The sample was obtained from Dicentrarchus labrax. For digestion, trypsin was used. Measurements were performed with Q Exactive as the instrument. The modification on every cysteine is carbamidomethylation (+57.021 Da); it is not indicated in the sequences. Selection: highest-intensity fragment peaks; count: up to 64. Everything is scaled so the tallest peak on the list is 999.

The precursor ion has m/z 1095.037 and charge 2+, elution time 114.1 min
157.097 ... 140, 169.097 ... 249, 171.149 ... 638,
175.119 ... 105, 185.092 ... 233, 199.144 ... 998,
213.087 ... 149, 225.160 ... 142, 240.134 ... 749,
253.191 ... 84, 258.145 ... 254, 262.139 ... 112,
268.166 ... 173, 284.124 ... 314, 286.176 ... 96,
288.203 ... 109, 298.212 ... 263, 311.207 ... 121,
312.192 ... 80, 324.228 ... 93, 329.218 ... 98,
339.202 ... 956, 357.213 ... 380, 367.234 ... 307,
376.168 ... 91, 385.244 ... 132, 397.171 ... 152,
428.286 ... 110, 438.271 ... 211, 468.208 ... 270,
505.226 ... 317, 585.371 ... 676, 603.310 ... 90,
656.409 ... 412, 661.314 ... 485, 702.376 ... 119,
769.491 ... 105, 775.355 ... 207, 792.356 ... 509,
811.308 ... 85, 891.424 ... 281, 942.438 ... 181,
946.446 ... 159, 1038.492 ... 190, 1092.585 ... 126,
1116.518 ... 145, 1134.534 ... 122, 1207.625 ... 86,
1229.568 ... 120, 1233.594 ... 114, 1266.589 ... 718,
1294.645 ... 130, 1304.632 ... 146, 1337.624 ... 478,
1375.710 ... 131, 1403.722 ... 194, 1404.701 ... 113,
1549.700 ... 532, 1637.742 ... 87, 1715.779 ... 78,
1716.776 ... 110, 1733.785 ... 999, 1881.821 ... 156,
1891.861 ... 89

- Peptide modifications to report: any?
  Negative.

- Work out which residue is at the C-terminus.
  Lysine, i.e. K.

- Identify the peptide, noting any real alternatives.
  VVVSAPSPDAPMFVMGVNEDK
Certainty: 0.99

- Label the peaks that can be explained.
  157.10: int GV | 169.10: int AP | 171.15: a2 | 185.09: int PS | 199.14: b2 | 213.09: int PD | 240.13: int VSA-H2O | 258.15: int VSA | 262.14: y2 | 268.17: int VVS-H2O | 284.12: int PDA | 286.18: int VVS | 298.21: b3 | 357.21: int VVSA | 367.23: b4-H2O | 376.17: int PMF | 385.24: b4 | 397.17: int PSPD | 438.27: b5-H2O | 468.21: int PSPDA | 505.23: y4 | 661.31: y6 | 775.36: y14 2+ | 792.36: y7 | 891.42: y8 | 1038.49: y9 | 1266.59: y11 | 1337.62: y12 | 1549.70: y14 | 1715.78: y16-H2O | 1716.78: y16-H2O M+1 | 1733.79: y16 | 1891.86: y18

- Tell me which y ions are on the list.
  y2, y4, y6, y7, y8, y9, y11, y12, y14, y16 and y18.

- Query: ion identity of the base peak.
  Ion: y16. m/z: 1733.785. Corresponds to the last 16 residues (PSPDAPMFVMGVNEDK), charge 1+.